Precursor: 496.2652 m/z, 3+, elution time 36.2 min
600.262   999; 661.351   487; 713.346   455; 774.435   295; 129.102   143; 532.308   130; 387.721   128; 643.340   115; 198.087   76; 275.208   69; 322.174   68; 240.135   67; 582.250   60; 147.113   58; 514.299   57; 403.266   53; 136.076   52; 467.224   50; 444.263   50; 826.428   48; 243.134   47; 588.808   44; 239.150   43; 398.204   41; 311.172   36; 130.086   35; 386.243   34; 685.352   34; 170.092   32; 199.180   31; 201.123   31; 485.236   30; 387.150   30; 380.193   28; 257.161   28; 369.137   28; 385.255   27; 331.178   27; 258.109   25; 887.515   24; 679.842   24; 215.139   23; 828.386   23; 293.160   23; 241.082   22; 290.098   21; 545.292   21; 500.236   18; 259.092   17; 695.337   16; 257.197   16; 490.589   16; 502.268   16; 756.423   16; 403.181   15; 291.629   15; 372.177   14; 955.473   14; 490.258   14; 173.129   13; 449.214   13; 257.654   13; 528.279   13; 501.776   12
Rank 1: ANIERLEEEKQK (prob. 0.90)
PTMs: none; Elemental formula: C62H107N19O23; Precursor mass error: -3.3 ppm; Matched intensity: 29%; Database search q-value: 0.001; Protein's organism: Bos taurus; Order not shown by the fragments: A1-E7, K10-Q11
Peak annotations:
129.102: y1-H2O
130.086: y1-NH3
147.113: y1
257.161: y2-H2O
257.654: y4-H2O^2
322.174: y5-H2O^2
331.178: y5^2
372.177: int LEE
385.255: y3-H2O
386.243: y3-NH3
403.266: y3
490.258: precursor-H2O^3
490.589: precursor-NH3^3
514.299: y4-H2O
528.279: int ERLE
532.308: y4
643.340: y5-H2O
661.351: y5

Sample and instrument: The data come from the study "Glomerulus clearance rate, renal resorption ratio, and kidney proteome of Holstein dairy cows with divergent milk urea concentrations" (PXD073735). The specimen is from Bos taurus. Conditions of this sample: strain: German Holstein; material: kidney cortex and medulla; medium: total mixed ration, 15% crude protein. The enzyme used for digestion was trypsin. Measurements were performed with Q Exactive HF as the instrument.